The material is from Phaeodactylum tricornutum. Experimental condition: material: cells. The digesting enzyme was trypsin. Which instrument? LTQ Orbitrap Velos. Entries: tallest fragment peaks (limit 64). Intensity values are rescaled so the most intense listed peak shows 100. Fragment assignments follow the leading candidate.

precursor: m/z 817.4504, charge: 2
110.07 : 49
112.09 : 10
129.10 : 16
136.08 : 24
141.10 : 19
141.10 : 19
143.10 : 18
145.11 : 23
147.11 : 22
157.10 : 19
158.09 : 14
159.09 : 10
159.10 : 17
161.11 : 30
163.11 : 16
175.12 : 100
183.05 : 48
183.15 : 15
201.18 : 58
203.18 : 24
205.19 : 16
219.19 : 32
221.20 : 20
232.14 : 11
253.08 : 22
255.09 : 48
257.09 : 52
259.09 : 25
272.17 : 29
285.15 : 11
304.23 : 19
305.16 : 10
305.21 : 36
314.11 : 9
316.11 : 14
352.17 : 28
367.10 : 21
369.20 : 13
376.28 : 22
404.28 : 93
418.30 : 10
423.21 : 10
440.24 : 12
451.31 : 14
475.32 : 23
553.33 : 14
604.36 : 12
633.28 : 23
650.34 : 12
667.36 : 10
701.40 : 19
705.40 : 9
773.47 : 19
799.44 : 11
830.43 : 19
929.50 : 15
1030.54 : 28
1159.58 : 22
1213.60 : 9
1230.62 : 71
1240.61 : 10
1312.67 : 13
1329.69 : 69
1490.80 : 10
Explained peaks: y1+ at 175.12; b1+ at 404.28; y11+ at 1230.62; immonium H at 110.07; tag ion at 305.21; y9+ at 1030.54; y3-NH3+ at 352.17; immonium Y at 136.08; b2+ at 475.32; y10+ at 1159.58; a1+ at 376.28; y7+ at 830.43; y8+ at 929.50; y1-NH3+ at 158.09; y5+ at 553.33; y3+ at 369.20; b3+ at 604.36; y6-NH3+ at 650.34; y4+ at 440.24; y2+ at 232.14; y4-NH3+ at 423.21; immonium R-NH3 at 112.09; y6+ at 667.36; b4+ at 705.40; y11-NH3+ at 1213.60
Best hit: [+304.2054]-VAETVYNIAHGR
P(correct): 99%
Modified residues: an iTRAQ 8-plex tag on the N-terminus
Formula: C65[13C]7H116N21[15N]O21
Monoisotopic mass: 1632.8891 Da
Mass error: -1.7 ppm
Bond coverage: 11 of 11
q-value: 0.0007
Observed mass: 1632.886 Da